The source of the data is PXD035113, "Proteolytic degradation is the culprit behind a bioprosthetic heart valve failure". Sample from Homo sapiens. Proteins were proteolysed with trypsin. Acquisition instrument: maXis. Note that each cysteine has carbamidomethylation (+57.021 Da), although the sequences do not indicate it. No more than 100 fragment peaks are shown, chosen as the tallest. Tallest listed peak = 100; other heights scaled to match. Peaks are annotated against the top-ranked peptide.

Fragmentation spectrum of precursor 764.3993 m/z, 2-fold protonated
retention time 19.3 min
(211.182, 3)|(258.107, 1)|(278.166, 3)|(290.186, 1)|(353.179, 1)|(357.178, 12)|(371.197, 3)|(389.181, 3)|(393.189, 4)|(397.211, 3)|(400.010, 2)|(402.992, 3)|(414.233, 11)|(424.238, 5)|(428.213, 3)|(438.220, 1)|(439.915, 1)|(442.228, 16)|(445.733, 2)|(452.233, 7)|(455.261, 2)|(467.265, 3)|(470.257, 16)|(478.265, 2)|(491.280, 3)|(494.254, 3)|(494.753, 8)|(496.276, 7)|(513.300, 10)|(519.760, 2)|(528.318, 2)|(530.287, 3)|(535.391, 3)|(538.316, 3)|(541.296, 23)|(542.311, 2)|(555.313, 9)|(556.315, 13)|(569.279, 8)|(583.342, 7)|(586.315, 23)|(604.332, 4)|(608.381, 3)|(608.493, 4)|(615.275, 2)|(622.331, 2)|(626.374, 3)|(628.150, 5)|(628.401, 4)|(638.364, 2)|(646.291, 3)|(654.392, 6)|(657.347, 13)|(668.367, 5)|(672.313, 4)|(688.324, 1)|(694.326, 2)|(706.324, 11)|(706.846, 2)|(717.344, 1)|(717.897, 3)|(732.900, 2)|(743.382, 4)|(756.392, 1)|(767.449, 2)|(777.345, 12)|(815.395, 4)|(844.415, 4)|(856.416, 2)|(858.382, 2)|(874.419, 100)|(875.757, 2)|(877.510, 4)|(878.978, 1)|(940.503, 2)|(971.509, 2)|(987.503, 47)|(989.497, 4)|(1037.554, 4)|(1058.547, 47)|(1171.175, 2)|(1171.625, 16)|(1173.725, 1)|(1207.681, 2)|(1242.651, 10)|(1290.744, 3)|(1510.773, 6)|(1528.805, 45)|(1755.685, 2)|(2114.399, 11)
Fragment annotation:
m/z 357.178: b4
m/z 442.228: b8++
m/z 470.257: b5
m/z 586.315: y10++
m/z 626.374: b6
m/z 1037.554: b10
m/z 1058.547: y9
m/z 1171.625: y10
m/z 1242.651: y11
Candidates, best first:
  DLGALRQEPGSQTR [90%]
Mods: none
Error: +2.6 ppm
Backbone bonds with an ion: 6 of 13
Species: Homo sapiens
Order not shown by the fragments: D1-G3, Q7-E8, P9-G10, S11-R14